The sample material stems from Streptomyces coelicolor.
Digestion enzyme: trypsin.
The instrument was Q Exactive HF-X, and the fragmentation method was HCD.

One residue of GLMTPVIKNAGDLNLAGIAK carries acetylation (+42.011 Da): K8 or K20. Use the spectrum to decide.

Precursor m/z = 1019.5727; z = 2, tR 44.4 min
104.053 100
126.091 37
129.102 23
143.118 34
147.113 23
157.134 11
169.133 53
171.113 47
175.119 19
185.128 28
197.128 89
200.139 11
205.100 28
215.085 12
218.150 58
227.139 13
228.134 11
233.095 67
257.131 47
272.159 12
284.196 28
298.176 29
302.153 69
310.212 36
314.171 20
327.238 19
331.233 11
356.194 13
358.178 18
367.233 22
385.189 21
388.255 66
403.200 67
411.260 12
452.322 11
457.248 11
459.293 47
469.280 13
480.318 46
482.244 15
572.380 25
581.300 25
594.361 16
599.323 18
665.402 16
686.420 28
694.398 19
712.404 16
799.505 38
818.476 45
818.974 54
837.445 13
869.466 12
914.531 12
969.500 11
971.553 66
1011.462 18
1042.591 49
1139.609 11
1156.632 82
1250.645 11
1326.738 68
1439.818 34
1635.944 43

The ion evidence from y4 at 388.255, y10 at 971.553 and y12 at 1156.632 matches a modified K8 and not a modification on K20. So it is K8: GLMTPVIK[+42.0106]NAGDLNLAGIAK.

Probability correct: 99%
What each peak is: y1 = 147.11; y2 = 218.15; y3 = 331.23; y4 = 388.26; y5 = 459.29; y6 = 572.38; y7 = 686.42; y8 = 799.51; y9 = 914.53; y10 = 971.55; y11 = 1042.59; y12 = 1156.63; y13 = 1326.74; y14 = 1439.82; y16 = 1635.94; y16++ = 818.48; b2 = 171.11; b3 = 302.15; b4 = 403.20; b6 = 599.32; b7 = 712.40; y1-H2O = 129.10; y2-H2O = 200.14; y12-NH3 = 1139.61; b4-H2O = 385.19; b5-H2O = 482.24; b7-H2O = 694.40; a2 = 143.12; LA-CO internal = 157.13; PV-CO internal = 169.13; LA internal = 185.13; PV internal = 197.13; MT-CO internal = 205.10; MT-H2O internal = 215.09; LN internal = 228.13; MT internal = 233.10; IK[+42.0106] internal = 284.20; TPV internal = 298.18; PVI internal = 310.21; K[+42.0106]NA internal = 356.19; TPVI internal = 411.26; IK[+42.0106]NA internal = 469.28; PVIK[+42.0106] internal = 480.32; PVIK[+42.0106]N internal = 594.36; PVIK[+42.0106]NA internal = 665.40; immonium M = 104.05; immonium K(ac)-NH3 = 126.09; y16++ 13C = 818.97